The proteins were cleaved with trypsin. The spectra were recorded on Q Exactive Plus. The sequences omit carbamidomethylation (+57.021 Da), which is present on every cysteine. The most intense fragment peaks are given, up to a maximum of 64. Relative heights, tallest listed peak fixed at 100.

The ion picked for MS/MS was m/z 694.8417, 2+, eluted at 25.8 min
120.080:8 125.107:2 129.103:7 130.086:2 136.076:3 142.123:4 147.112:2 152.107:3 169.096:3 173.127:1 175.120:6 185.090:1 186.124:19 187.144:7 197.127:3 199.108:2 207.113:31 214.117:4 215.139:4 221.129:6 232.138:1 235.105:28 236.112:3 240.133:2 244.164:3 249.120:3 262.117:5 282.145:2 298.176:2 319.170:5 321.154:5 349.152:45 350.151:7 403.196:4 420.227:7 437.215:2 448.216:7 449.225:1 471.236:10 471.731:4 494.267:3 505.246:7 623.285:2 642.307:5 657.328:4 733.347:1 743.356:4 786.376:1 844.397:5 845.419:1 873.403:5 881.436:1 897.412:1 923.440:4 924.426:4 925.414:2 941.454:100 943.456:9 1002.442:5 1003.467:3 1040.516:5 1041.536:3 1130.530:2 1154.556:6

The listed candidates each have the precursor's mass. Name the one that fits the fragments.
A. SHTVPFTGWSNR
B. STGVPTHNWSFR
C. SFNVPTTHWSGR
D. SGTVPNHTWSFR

C; SFNVPTTHWSGR. b and y ions that find a matching peak: 1 for A, 1 for B, 14 for C and 1 for D.

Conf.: firm, 99%
Fragment assignments: 120.080 = imm(F), 175.120 = y(1), 186.124 = int(NV-CO), 197.127 = int(VP), 199.108 = int(PT), 207.113 = a(2), 214.117 = int(NV), 232.138 = y(2), 235.105 = b(2), 262.117 = int(FN), 298.176 = int(VPT), 319.170 = y(3), 321.154 = a(3), 349.152 = b(3), 448.216 = b(4), 471.236 = y(8)²⁺, 505.246 = y(4), 623.285 = int(PTTHW), 642.307 = y(5), 743.356 = y(6), 844.397 = y(7), 923.440 = y(8)-H2O, 924.426 = y(8)-NH3, 941.454 = y(8), 1040.516 = y(9), 1154.556 = y(10)
Probably mixed in: LTTFEDDEKESEYGYVR, charge 3, m/z 694.32; its peaks: 215.139 = b(2), 494.267 = y(4), 657.328 = y(5), 786.376 = y(6), 873.403 = y(7), 1002.442 = y(8)